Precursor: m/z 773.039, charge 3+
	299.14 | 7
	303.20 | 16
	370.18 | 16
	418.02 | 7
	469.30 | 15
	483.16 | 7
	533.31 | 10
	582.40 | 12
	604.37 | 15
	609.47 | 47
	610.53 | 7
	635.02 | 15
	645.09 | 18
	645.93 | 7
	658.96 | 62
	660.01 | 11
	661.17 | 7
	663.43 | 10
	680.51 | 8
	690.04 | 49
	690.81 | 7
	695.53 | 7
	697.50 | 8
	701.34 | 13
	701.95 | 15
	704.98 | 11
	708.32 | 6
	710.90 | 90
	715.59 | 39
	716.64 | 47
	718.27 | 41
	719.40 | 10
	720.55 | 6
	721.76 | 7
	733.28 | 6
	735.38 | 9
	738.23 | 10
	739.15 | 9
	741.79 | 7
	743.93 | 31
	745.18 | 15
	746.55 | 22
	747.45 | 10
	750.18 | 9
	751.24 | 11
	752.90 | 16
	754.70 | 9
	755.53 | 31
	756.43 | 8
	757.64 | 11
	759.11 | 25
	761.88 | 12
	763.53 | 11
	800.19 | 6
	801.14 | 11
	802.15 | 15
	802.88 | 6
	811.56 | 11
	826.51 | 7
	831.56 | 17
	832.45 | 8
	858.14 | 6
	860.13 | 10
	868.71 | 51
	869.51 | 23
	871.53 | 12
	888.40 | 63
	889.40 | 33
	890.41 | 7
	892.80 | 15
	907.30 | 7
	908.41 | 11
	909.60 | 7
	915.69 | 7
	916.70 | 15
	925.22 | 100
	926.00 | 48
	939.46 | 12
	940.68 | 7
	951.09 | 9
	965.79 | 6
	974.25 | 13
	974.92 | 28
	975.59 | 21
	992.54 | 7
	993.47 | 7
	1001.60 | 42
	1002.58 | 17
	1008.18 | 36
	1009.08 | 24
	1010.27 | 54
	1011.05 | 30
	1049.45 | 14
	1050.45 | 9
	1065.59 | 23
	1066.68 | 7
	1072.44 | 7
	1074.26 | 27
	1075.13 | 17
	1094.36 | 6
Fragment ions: none made
Proposed peptide: none found
Observed mass: 2316.095 Da

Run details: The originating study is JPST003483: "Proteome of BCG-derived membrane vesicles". The material is from Mycobacterium tuberculosis variant bovis BCG. The peptides result from digestion with trypsin. Recorded on LTQ Orbitrap Velos Pro. Fragment tolerance: 0.5 m/z.